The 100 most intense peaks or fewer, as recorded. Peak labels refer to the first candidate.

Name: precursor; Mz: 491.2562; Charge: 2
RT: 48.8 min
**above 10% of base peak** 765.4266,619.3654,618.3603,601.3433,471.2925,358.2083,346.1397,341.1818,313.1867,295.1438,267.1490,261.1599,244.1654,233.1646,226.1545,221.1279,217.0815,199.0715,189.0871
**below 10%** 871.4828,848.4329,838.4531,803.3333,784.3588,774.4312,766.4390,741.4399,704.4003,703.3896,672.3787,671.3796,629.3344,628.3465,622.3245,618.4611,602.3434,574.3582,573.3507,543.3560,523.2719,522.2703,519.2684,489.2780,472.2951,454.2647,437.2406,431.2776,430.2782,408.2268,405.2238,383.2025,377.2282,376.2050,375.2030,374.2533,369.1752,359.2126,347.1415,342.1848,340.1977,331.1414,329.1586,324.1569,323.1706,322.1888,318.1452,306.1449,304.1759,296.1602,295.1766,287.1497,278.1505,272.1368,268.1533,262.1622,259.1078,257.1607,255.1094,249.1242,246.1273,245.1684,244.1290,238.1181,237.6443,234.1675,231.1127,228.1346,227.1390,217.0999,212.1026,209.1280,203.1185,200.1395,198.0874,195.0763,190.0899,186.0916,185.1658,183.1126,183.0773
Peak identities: y2 +PK = 244.1654 | y3 +N = 358.2083 | y4 +I = 471.2925 | y5 +F = 618.3603 | y6 +F = 765.4266 | b2 +DT = 217.0815 | y2-H2O = 226.1545 | y2-NH3 = 227.1390 | y3-H2O = 340.1977 | y3-NH3 = 341.1818 | y4-NH3 = 454.2647 | b2-H2O = 199.0715 | b3-H2O = 346.1397 | a2 = 189.0871 | int. IN-CO = 200.1395 | int. NP = 212.1026 | int. TF-CO = 221.1279 | int. IN = 228.1346 | int. TF-H2O = 231.1127 | int. FI-CO = 233.1646 | int. TF = 249.1242 | int. FI = 261.1599 | int. FF-CO = 267.1490 | int. FF = 295.1438 | int. FIN = 375.2030 | int. FFI = 408.2268 | int. FFIN = 522.2703 | a2 iso1 = 190.0899 | int. FI-CO iso1 = 234.1675 | y2 iso1 = 245.1684 | int. FI iso1 = 262.1622 | int. FF-CO iso1 = 268.1533 | y3-NH3 iso1 = 342.1848 | b3-H2O iso1 = 347.1415 | y3 iso1 = 359.2126 | int. FIN iso1 = 376.2050 | y4 iso1 = 472.2951 | int. FFIN iso1 = 523.2719 | y5 iso1 = 619.3654
Best match: DTFFINPK
P(correct): 0.99
Monoisotopic mass: 980.4967 Da; Precursor mass error: +1.1 ppm; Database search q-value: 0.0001; Organism: Leishmania mexicana; Neutral mass: 980.498 Da

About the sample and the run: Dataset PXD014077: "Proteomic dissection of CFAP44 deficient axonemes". The sample was prepared from Leishmania mexicana MHOM/GT/2001/U1103. Recorded for this sample: strain: MHOM/GT/2001/U1103 Cas9 T7; material: flagellar skeletons (axonemes) of promastigotes; genotype: parental (Cas9 T7); extract: detergent- and salt-insoluble flagellar skeleton fraction. Proteins were subjected to digestion with trypsin. The mass spectrometer used was Q Exactive, with HCD as the fragmentation method.